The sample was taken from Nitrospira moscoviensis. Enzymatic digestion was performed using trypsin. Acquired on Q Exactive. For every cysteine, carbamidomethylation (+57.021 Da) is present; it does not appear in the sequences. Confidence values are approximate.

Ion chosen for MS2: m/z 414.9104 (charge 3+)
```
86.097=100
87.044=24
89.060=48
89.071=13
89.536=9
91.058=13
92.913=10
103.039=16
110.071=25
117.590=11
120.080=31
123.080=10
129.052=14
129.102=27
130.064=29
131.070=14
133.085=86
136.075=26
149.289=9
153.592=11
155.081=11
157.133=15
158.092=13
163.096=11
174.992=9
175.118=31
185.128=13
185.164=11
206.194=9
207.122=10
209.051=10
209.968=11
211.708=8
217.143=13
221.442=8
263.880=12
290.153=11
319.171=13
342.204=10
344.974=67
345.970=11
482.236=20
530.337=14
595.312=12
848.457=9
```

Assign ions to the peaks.
y1	175.118
y3	319.171
y4	482.236
y5	595.312
y8	848.457
b2	185.128
y1-NH3	158.092
a2	157.133
Imm-L/I	86.097
Imm-Y	136.075

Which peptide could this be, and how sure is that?
ALLPGPVIYGSR
Certainty: 99%

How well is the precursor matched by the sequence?
Compared with the calculated m/z (414.9117), the error amounts to -3.1 ppm.

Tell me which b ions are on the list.
b2.